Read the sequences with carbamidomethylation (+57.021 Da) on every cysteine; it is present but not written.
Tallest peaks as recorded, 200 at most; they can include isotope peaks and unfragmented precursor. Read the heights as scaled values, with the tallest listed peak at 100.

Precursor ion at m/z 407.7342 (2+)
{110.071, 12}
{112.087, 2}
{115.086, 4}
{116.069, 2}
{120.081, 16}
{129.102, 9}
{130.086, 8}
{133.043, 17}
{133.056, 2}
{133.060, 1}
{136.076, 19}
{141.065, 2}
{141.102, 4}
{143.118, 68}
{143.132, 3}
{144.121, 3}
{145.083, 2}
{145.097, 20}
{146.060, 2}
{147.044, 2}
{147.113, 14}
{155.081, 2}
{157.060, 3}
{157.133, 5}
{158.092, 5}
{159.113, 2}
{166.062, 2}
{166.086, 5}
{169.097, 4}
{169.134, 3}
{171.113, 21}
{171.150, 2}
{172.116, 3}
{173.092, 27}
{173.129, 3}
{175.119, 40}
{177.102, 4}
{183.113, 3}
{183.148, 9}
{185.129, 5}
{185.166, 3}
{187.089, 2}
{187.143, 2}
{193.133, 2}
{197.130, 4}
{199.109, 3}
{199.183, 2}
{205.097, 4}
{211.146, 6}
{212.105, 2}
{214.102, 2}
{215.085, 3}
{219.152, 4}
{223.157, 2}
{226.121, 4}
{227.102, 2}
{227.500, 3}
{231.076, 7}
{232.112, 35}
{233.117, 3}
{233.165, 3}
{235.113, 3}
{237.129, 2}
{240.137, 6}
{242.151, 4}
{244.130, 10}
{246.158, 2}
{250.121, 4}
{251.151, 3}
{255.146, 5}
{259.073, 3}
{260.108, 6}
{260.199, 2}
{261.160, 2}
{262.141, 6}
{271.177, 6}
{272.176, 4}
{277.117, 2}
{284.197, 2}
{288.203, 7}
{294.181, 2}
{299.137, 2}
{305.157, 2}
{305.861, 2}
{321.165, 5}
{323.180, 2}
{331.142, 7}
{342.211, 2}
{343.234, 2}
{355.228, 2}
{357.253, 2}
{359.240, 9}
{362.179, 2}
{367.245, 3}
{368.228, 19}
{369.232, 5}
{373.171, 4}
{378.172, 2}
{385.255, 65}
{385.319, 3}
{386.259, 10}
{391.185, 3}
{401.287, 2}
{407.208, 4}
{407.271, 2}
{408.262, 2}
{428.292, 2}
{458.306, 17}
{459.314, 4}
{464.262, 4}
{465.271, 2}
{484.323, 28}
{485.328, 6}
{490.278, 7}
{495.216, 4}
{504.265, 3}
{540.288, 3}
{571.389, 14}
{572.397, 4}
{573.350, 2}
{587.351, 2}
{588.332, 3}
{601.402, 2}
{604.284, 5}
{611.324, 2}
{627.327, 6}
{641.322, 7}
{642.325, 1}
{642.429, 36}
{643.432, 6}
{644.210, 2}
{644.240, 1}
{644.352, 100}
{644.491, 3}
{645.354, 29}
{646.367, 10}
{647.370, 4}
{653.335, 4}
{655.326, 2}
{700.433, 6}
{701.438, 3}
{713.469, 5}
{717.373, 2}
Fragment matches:
y1 +R	175.119
y2 +I	288.203
y3 +P	385.255
y4 +V	484.323
y5 +C	644.352
b2 +GI	171.113
b3 +C	331.142
y1-NH3	158.092
y2-NH3	271.177
y3-H2O	367.245
y3-NH3	368.228
y5-NH3	627.327
a2	143.118
int VP-CO	169.134
int VP	197.130
int CV-CO	232.112
int CV	260.108
imm(R-NH3)	112.087
imm(C(cam))	133.043
a2 iso1	144.121
b2 iso1	172.116
int CV-CO iso1	233.117
y3-NH3 iso1	369.232
y3 iso1	386.259
y4 iso1	485.328
y5 iso1	645.354
Hits:
* GICVPIR, fairly confident
Molecular formula: C35H63N11O9S | Theoretical neutral mass: 813.4531 Da | Precursor mass error: +0.9 ppm | Share of listed intensity explained: 48% | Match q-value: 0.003 | Precursor neutral mass: 813.454 Da | Order not shown by the fragments: G1-I2

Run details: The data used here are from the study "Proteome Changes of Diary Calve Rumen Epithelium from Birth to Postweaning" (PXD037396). This sample is of Bos taurus origin. Sample details: strain: Holstein; material: rumen epithelium. Digestion: trypsin. Instrument used: Q Exactive HF. Fragmentation used: HCD.